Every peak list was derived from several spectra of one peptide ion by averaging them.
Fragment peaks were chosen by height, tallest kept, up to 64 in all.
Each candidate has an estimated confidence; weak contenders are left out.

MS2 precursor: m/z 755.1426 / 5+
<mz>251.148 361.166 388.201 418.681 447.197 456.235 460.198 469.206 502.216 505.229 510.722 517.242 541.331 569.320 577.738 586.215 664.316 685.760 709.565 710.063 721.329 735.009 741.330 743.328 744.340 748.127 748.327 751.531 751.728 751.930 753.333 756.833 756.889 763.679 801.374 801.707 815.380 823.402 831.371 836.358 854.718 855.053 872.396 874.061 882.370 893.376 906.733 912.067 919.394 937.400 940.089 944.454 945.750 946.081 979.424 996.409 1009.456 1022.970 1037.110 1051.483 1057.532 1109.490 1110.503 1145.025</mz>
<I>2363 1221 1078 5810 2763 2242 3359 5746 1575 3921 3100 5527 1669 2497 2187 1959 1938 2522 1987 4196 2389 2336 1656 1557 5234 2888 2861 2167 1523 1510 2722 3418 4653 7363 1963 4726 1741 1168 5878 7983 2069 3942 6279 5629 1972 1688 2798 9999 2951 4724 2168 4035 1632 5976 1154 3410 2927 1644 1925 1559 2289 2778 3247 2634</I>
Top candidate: HLHEFGDTTN[Deamidated]GC[Carbamidomethyl]ISTGPHFNPNNLTHGAPEDEVR
Probability: 65%
Alternative assignments: HLHEFGDTTNGC[Carbamidomethyl]ISTGPHFN[Deamidated]PNNLTHGAPEDEVR - 10%; HLHEFGDTTNGC[Carbamidomethyl]ISTGPHFNPNN[Deamidated]LTHGAPEDEVR - 10%; HLHEFGDTTNGC[Carbamidomethyl]ISTGPHFNPN[Deamidated]NLTHGAPEDEVR - 5%
Localization is not certain.
Interpreted peaks under the best match: b2 251.15, b6²⁺ 361.17, b3 388.20, b7²⁺ 418.68, b8-H2O²⁺ 460.20, b8²⁺ 469.21, y9²⁺ 505.23, b9-H2O²⁺ 510.72, b4 517.24, b5 664.32, b12²⁺ 685.76, b6 721.33, y6 744.34, precursor-H2O⁵⁺ 751.53, precursor-NH3⁵⁺ 751.73, precursor-NH3⁵⁺ M+1 751.93, y21³⁺ 763.68, y22³⁺ 801.37, y22³⁺ M+1 801.71, y7 815.38, b7 836.36, y23³⁺ 854.72, y23³⁺ M+1 855.05, y8 872.40, y25³⁺ 912.07, b8-H2O 919.39, b8 937.40, y26³⁺ 945.75, y27³⁺ 979.42, y9 1009.46, y10 1110.50, y21²⁺ 1145.03

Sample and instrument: The biological material was derived from Zea mays. How were the ions fragmented? By CID.